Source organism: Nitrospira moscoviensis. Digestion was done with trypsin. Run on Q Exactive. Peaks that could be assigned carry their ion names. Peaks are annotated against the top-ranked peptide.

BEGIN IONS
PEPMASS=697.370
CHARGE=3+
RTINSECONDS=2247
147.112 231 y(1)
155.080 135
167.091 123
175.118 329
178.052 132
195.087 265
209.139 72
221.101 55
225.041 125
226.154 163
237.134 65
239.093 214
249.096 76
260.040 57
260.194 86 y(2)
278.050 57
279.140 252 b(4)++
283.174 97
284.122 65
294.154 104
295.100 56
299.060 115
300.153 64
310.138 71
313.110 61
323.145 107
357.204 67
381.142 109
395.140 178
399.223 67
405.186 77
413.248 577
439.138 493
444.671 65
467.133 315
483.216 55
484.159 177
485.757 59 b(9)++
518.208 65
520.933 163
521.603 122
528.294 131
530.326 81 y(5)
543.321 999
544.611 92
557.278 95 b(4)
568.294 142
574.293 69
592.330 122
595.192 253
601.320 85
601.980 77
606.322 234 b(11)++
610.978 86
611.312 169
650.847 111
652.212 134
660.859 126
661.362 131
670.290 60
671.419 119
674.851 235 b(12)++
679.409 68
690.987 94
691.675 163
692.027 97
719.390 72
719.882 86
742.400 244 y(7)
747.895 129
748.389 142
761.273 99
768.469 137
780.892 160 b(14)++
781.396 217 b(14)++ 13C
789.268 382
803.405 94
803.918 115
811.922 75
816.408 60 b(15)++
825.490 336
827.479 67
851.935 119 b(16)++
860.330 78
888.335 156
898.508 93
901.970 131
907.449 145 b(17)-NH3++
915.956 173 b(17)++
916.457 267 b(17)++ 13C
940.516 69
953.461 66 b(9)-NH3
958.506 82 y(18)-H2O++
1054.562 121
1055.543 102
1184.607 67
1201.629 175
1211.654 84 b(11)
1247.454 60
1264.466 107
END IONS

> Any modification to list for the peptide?
The answer is no.

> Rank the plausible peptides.
- RREDAIATGLQHPDAAQLK (confidence 0.99)

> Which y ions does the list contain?
y1, y2, y5 and y7.